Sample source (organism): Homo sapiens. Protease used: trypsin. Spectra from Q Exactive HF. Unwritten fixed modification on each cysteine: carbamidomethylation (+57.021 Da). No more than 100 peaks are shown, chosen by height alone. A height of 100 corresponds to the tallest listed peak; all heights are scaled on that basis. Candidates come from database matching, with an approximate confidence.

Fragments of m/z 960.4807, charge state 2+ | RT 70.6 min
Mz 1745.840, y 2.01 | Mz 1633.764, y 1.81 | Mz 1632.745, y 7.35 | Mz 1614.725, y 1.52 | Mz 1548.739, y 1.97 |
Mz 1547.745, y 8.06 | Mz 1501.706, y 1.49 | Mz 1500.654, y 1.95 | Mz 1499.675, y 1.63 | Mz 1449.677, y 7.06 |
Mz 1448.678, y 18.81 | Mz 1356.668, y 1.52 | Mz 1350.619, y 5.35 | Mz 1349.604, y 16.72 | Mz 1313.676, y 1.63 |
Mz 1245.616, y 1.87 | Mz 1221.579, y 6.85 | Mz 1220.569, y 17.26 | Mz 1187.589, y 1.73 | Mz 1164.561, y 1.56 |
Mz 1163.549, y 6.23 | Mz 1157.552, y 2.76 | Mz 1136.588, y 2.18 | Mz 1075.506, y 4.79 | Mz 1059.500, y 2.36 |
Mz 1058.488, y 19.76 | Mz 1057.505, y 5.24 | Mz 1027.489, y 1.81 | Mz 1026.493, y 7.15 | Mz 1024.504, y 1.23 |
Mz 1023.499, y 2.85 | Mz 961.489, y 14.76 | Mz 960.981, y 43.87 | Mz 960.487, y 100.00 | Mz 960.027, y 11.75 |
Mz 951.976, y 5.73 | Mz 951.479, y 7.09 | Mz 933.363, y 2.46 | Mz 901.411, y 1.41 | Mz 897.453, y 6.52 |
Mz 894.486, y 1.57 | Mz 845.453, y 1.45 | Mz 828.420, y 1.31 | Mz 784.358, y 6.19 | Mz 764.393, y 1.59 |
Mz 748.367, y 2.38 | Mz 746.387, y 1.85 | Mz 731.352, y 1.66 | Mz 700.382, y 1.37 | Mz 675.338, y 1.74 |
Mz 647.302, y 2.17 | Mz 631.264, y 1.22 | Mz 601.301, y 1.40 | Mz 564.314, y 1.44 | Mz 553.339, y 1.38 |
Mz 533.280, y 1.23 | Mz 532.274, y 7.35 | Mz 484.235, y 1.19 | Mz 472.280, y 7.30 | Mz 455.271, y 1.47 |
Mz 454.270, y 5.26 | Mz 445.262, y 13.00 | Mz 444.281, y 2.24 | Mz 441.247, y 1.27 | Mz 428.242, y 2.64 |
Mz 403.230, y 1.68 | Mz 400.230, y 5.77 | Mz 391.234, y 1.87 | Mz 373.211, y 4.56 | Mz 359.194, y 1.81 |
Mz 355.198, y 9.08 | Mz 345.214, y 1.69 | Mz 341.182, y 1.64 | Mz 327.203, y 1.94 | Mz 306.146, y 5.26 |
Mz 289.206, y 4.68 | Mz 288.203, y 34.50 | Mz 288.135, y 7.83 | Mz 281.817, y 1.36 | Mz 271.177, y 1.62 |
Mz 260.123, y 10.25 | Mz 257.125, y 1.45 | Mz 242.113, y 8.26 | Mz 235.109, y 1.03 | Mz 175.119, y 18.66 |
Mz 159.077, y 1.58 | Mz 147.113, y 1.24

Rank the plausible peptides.
TGTIVVEGHELHDEDIR, 0.99

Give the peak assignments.
175.119 (y_1); 288.203 (y_2); 403.230 (y_3); 532.274 (y_4); 647.302 (y_5); 784.358 (y_6); 897.453 (y_7); 1026.493 (y_8); 1163.549 (y_9); 1220.569 (y_10); 1349.604 (y_11); 1448.678 (y_12); 1547.745 (y_13); 159.077 (b_2); 260.123 (b_3); 373.211 (b_4); 472.280 (b_5); 700.382 (b_7); 894.486 (b_9); 1023.499 (b_10); 1136.588 (b_11); 1632.745 (b_15); 1745.840 (b_16); 271.177 (y_2-NH3); 242.113 (b_3-H2O); 355.198 (b_4-H2O); 454.270 (b_5-H2O); 553.339 (b_6-H2O); 1614.725 (b_15-H2O); 345.214 (a_4); 444.281 (a_5); 951.479 (precursor-H2O++); 289.206 (y_2 13C); 455.271 (b_5-H2O 13C); 533.280 (y_4 13C); 951.976 (precursor-H2O++ 13C); 1024.504 (b_10 13C); 1027.489 (y_8 13C); 1164.561 (y_9 13C); 1221.579 (y_10 13C); 1350.619 (y_11 13C); 1449.677 (y_12 13C); 1548.739 (y_13 13C)

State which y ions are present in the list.
y1, y2, y3, y4, y5, y6, y7, y8, y9, y10, y11, y12 and y13.

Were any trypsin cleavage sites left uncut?
Count: 0.

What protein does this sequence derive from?
Isoleucine--tRNA ligase, cytoplasmic (IARS1, P41252), residues 930 to 946.

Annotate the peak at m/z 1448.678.
At m/z 1448.678 the ion is y_12, which denotes the last 12 residues (VEGHELHDEDIR), charge 1+.